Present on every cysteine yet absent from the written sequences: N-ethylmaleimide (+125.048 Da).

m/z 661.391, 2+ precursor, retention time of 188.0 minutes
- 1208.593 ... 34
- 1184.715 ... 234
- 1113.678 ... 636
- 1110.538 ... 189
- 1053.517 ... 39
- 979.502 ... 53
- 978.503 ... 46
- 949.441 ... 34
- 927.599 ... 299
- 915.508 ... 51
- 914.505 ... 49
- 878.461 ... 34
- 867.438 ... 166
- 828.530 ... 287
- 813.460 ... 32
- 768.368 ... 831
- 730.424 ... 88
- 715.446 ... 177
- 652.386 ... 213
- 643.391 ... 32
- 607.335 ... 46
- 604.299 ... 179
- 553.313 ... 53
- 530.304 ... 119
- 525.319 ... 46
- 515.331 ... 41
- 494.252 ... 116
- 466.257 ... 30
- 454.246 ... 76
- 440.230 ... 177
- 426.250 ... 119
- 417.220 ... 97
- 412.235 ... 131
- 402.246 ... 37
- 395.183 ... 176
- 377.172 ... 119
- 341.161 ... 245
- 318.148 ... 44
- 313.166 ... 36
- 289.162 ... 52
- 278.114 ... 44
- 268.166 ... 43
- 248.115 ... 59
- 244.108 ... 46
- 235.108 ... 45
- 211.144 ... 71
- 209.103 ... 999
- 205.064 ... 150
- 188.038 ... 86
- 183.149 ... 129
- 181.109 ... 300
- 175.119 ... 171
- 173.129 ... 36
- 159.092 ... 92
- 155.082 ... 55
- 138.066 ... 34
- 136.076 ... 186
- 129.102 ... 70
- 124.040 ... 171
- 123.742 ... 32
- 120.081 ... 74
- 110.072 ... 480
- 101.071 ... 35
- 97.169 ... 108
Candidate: HAWVLSLLQVR
Certainty: very strong
Also possible: -
PTMs: none; Molecular formula: C62H100N18O14; Matched intensity: 50%; Bond coverage: 8 of 10; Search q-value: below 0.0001; Protein's organism: Drosophila melanogaster; Measured neutral mass: 1320.767 Da
Ions assigned: 101.071 imm Q; 110.072 imm H; 159.092 imm W; 175.119 y1; 181.109 a2; 209.103 b2; 377.172 b3-H2O; 395.183 b3; 402.246 y3; 466.257 a4; 494.252 b4; 515.331 y4; 607.335 b5; 652.386 precursor-H2O 2+; 715.446 y6; 828.530 y7; 927.599 y8; 1113.678 y9; 1184.715 y10

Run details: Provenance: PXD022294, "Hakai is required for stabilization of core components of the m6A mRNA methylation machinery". The sample was prepared from Drosophila melanogaster. Recorded for this sample: strain: S2R+; material: cells; genotype: control knockdown (lacZ dsRNA). Proteolysis was carried out with trypsin. The fragmentation method was HCD, and the measurements were made on Q Exactive Plus.